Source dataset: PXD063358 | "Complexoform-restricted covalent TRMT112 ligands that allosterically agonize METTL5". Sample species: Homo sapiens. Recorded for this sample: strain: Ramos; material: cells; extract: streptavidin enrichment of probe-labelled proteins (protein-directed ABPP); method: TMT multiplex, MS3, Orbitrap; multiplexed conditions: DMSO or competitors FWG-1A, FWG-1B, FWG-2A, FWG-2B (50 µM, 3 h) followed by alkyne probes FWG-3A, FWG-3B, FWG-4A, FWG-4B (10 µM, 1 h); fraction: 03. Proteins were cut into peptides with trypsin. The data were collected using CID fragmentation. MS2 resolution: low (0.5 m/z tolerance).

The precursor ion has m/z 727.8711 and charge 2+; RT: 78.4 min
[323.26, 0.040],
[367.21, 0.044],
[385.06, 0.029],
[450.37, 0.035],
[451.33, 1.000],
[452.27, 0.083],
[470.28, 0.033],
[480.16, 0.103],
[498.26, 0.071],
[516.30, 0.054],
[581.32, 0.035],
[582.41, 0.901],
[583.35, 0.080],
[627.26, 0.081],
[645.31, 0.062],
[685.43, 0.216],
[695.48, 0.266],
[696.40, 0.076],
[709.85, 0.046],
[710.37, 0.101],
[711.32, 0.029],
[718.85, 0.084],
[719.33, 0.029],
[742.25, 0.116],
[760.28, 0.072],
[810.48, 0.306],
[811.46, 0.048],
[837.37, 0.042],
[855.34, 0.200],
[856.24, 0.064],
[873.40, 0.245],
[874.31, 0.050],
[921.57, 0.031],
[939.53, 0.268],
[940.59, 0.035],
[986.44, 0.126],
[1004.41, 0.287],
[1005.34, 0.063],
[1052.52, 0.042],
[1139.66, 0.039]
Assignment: EGESLEDLMK[+304.2071] 99%
Modified residues: a TMTpro tag on K10
Calculated monoisotopic mass: 1453.7295 Da
Explained intensity: 87%
Cleavages seen: 7 of 9
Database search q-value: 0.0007
Protein match: Plastin-2 (LCP1, P13796)
Residues whose order the peaks leave open: E1-E3
Fragment assignments: {"451.33": "y1 +K[+304.2071]", "582.41": "y2 +M", "695.48": "y3 +L", "810.48": "y4 +D", "939.53": "y5 +E", "470.28": "y5(2+)", "1052.52": "y6 +L", "1139.66": "y7 +S", "516.30": "b5", "645.31": "b6 +E", "760.28": "b7 +D", "873.40": "b8 +L", "1004.41": "b9 +M", "921.57": "y5-H2O", "385.06": "b4-H2O", "498.26": "b5-H2O", "627.26": "b6-H2O", "742.25": "b7-H2O", "855.34": "b8-H2O", "986.44": "b9-H2O", "718.85": "precursor-H2O(2+)", "452.27": "y1+i", "583.35": "y2+i", "696.40": "y3+i", "811.46": "y4+i", "856.24": "b8-H2O+i", "874.31": "b8+i", "940.59": "y5+i", "1005.34": "b9+i"}